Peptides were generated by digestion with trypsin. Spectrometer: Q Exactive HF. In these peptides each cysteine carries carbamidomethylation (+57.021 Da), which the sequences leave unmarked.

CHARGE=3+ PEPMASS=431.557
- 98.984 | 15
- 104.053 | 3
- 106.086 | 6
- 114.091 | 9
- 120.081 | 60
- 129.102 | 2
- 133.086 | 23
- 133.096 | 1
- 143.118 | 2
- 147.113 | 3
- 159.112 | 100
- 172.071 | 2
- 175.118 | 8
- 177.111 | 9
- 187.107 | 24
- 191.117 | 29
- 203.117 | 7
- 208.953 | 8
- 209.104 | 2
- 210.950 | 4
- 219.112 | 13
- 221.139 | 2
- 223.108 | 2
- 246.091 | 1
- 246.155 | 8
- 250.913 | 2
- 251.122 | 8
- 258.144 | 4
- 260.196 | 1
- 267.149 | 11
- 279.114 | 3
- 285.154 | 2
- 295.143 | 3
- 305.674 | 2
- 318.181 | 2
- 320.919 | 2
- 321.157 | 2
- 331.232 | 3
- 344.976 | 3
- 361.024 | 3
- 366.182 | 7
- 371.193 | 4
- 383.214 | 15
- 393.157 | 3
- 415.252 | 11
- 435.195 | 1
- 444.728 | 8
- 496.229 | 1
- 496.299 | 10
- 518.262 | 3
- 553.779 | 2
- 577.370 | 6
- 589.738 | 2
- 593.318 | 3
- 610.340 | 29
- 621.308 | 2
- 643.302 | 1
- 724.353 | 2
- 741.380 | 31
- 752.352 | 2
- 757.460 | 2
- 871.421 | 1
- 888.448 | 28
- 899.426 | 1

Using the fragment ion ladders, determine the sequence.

The neutral mass calculated from the precursor m/z 431.557 and charge 3+ is 1291.649 Da.

From a start of water plus a proton (19.018), the y ions read from the C-terminal end:
y1 175.118: +156.100 = R
y2 246.155: +71.037 = A
y3 383.214: +137.059 = H
y4 496.299: +113.085 = L/I
y5 610.340: +114.041 = N
y6 741.380: +131.040 = M
y7 888.448: +147.068 = F
Beyond the last y ion, up to the whole peptide (MH+): 404.21 = unidentified residues

Reading from the N-terminal end, the b series starts at a proton (1.007):
b2 187.107: +186.100 = a gap consistent with S + V
b3 258.144: +71.037 = A

Across the two ladders, b 258.144 to the complement of y 888.448: 147.07 = F

These singly charged ions give only part of the sequence: (186.100 Da)AFFMNLHAR. Leu and Ile weigh the same, so both are written L.

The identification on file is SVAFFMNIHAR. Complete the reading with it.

186.100: SV, 186.100 by calculation
Total: 1291.650 Da calculated, 1291.649 Da from the precursor.

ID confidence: secure, 99%
What each peak is:
Imm-M: 104.053
Imm-F: 120.081
a2: 159.112
y1: 175.118
b2: 187.107
int(AF-CO): 191.117
int(HA): 209.104
int(AF): 219.112
int(MN): 246.091
y2: 246.155
int(FM-CO): 251.122
b3: 258.144
int(FF-CO): 267.149
int(FM): 279.114
int(FF): 295.143
y5^2: 305.674
int(VAF): 318.181
int(AFF): 366.182
y6^2: 371.193
y3: 383.214
int(FMN): 393.157
y7^2: 444.728
int(MNIH): 496.229
y4: 496.299
y8^2: 518.262
y9^2: 553.779
y5-NH3: 593.318
y5: 610.340
y6-NH3: 724.353
y6: 741.380
y7-NH3: 871.421
y7: 888.448